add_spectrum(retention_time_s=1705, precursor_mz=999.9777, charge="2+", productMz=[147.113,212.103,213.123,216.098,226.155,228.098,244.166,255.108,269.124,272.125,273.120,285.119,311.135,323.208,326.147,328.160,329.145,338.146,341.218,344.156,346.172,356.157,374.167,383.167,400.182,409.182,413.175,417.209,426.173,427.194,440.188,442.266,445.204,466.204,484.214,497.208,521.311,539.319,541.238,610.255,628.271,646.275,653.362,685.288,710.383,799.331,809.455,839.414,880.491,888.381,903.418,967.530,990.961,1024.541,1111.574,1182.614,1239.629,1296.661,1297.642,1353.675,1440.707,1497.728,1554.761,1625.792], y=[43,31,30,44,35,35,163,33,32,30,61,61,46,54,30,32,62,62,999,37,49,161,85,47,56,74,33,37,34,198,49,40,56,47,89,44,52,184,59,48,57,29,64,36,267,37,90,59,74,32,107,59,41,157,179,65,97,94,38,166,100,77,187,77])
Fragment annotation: 147.113 is y1, 244.166 is y2, 341.218 is y3, 442.266 is y4, 539.319 is y5, 653.362 is y6, 710.383 is y7, 809.455 is y8, 880.491 is y9, 967.530 is y10, 1024.541 is y11, 1111.574 is y12, 1182.614 is y13, 1239.629 is y14, 1296.661 is y15, 1353.675 is y16, 1440.707 is y17, 1497.728 is y18, 1554.761 is y19, 1625.792 is y20, 374.167 is b5, 445.204 is b6, 646.275 is b9, 888.381 is b13, 226.155 is y2-H2O, 323.208 is y3-H2O, 521.311 is y5-H2O, 228.098 is b3-H2O, 285.119 is b4-H2O, 356.157 is b5-H2O, 427.194 is b6-H2O, 484.214 is b7-H2O, 541.238 is b8-H2O, 628.271 is b9-H2O, 685.288 is b10-H2O, 799.331 is b12-H2O, 346.172 is a5, 417.209 is a6, 212.103 is NP internal, 216.098 is SGA internal, 269.124 is GNP internal, 273.120 is GSGA internal
Match: TGSGAAGGSGGGASGSAVGNPTPPK [99%]
Modifications: none
Calculated mass: 1997.9403 Da
Precursor error: +0.3 ppm
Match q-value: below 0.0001
Observed mass: 1997.941 Da
Order not fixed by the main ion series: T1-A5

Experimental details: The sample was prepared from Drosophila melanogaster. The peptides result from digestion with trypsin. Spectra from Q Exactive, fragmentation method HCD.